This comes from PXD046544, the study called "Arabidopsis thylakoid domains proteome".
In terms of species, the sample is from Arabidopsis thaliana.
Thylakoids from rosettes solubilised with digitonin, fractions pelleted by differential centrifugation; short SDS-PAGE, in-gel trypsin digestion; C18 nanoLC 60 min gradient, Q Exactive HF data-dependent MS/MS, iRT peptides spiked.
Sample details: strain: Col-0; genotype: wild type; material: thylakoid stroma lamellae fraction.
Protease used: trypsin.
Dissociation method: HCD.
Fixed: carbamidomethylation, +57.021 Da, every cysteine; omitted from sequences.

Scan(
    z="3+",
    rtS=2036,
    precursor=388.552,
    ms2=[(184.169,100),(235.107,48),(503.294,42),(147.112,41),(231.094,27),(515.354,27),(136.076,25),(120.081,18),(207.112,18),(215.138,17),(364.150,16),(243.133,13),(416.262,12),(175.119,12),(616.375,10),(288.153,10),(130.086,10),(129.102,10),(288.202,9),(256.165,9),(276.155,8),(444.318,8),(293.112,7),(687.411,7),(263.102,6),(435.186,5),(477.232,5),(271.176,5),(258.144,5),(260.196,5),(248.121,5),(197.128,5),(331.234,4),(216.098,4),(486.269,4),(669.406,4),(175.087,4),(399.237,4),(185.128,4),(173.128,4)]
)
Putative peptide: AYEIALSQIR - very strong, 99%
Elemental formula: C52H86N14O16
Theoretical neutral mass: 1162.6346 Da
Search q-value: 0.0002
Neutral mass: 1162.634 Da
Peak annotations:
y(1) 175.119
y(2) 288.202
y(3) 416.262
y(4) 503.294
y(5) 616.375
y(6) 687.411
b(2) 235.107
b(3) 364.150
b(4) 477.232
y(2)-NH3 271.176
y(3)-NH3 399.237
y(4)-NH3 486.269
y(6)-H2O 669.406
a(2) 207.112
imm(Y) 136.076